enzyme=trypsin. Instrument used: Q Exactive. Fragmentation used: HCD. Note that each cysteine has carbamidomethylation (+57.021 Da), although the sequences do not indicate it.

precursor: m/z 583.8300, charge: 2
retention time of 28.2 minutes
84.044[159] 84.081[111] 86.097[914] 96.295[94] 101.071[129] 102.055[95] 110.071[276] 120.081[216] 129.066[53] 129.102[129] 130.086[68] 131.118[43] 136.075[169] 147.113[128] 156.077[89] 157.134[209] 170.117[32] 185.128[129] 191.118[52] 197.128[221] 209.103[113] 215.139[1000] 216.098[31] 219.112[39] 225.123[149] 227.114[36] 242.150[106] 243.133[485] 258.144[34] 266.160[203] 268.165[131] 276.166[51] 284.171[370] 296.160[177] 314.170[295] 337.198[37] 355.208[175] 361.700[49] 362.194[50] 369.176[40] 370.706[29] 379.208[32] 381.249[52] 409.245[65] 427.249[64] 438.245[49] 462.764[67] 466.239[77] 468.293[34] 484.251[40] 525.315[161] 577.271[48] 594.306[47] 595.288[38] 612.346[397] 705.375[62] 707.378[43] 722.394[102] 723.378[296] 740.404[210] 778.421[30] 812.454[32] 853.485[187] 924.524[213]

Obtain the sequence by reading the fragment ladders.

The precursor appears at m/z 583.8300 with charge 2+; its neutral mass is 1165.645 Da.

y ions read from the C-terminal end; the starting point is water plus a proton (19.018):
y1 147.113: +128.095 = K
y2 284.171: +137.058 = H
y3 355.208: +71.037 = A
y4 468.293: +113.085 = L/I
y5 525.315: +57.022 = G
y6 612.346: +87.031 = S
y7 740.404: +128.058 = Q
y8 853.485: +113.081 = L/I
y9 924.524: +71.039 = A
Spacing between the final y ion and MH+: 242.13 = possibly E + L/I, or K + N (order not shown)

Beginning at a proton (1.007), read the b ions from the N-terminus:
b2 243.133: +242.126 = possibly E + L/I, or K + N (order not shown)
b3 314.170: +71.037 = A
b? 812.454: +498.284 = a gap, left open
The whole peptide (MH+ - H2O) lies 336.19 above the last b ion, matching a gap, left open

Together the steps give [242.126]ALQSGLAHK, with each open stretch written as its mass. L is written for L/I.

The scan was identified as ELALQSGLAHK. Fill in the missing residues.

Gap 242.126 -> EL (242.127)
Calculated mass 1165.646 Da; observed 1165.645 Da.

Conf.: confident
Assignments:
ion	m/z
E-18 immonium	84.044
K-17 immonium	84.081
L/I immonium	86.097
Q immonium	101.071
a1	102.055
H immonium	110.071
y1-18	129.102
y1-17	130.086
y1	147.113
internal-LA-28	157.134
internal-LA	185.128
internal-AH	209.103
a2	215.139
internal-QS	216.098
b2-18	225.123
internal-LQ	242.150
b2	243.133
internal-SGL	258.144
y2-18	266.160
y2	284.171
b3-18	296.160
b3	314.170
y3-18	337.198
y3	355.208
y7-18^2	361.700
y7-17^2	362.194
y7^2	370.706
internal-GLAH	379.208
b4-18	409.245
y9^2	462.764
y4	468.293
y5	525.315
y6	612.346
y7-18	722.394
y7-17	723.378
y7	740.404
b8	812.454
y8	853.485
y9	924.524